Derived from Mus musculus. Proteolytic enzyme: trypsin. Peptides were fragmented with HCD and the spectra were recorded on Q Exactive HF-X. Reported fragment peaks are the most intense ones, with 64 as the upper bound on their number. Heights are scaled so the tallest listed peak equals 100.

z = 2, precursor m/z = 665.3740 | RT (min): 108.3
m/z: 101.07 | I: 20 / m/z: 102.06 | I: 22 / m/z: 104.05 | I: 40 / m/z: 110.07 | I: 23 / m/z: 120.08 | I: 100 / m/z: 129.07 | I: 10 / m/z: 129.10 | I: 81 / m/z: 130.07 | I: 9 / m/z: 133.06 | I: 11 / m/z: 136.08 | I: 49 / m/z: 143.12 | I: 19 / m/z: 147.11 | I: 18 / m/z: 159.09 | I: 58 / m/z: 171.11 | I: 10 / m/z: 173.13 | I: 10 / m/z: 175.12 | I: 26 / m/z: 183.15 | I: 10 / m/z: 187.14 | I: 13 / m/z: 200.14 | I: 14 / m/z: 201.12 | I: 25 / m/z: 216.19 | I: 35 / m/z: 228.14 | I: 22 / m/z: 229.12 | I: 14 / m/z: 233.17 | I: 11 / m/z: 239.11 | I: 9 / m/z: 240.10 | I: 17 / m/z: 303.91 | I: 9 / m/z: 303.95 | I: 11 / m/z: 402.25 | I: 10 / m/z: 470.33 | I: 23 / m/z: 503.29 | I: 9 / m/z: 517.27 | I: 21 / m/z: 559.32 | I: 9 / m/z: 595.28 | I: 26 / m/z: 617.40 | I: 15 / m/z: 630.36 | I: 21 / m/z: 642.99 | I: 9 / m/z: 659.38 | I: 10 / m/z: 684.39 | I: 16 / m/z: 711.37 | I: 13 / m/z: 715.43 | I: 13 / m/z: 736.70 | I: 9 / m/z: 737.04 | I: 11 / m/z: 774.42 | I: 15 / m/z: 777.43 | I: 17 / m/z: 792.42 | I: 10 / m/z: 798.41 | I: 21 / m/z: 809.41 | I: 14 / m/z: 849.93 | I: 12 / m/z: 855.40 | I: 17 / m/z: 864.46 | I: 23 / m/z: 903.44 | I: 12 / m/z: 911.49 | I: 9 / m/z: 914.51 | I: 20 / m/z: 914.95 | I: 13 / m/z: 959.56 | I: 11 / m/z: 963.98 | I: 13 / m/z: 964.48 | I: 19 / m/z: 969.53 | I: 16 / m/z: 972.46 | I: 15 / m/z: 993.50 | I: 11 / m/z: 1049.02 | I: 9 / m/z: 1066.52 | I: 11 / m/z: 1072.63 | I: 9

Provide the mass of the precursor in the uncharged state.
In daltons, 1328.733, from (m/z − 1.00728) × 2.

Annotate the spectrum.
147.11 [y1 +K] | 470.33 [y4 +PLL] | 617.40 [y5 +F] | 959.56 [y8 +NDI] | 1072.63 [y9 +L] | 129.10 [y1-H2O] | 240.10 [b2-H2O] | 102.06 [a1] | 101.07 [imm(Q)] | 120.08 [imm(F)]

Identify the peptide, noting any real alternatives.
{"EQLNDIFPLLK": 0.99}

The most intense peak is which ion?
What appears at m/z 120.08 is imm(F), namely the immonium ion of phenylalanine.